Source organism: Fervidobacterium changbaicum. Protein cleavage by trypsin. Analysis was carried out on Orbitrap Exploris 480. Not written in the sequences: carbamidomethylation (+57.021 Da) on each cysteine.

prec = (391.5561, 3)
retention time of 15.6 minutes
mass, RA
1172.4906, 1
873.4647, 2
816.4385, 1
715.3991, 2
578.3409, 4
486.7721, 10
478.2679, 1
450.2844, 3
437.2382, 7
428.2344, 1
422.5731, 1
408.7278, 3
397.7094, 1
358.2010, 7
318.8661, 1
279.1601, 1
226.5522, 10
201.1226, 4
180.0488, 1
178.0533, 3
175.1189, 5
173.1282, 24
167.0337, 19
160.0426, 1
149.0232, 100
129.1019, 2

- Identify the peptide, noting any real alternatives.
  TVVGTHQFKR
ID confidence: 99%
Other contenders: n/a

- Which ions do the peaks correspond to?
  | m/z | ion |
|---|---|
| 175.1189 | y1 +R |
| 450.2844 | y3 +FK |
| 578.3409 | y4 +Q |
| 715.3991 | y5 +H |
| 358.2010 | y5²⁺ |
| 408.7278 | y6²⁺ +T |
| 873.4647 | y7 +G |
| 437.2382 | y7²⁺ |
| 486.7721 | y8²⁺ +V |
| 201.1226 | b2 +TV |
| 428.2344 | y7-H2O²⁺ |
| 173.1282 | a2 |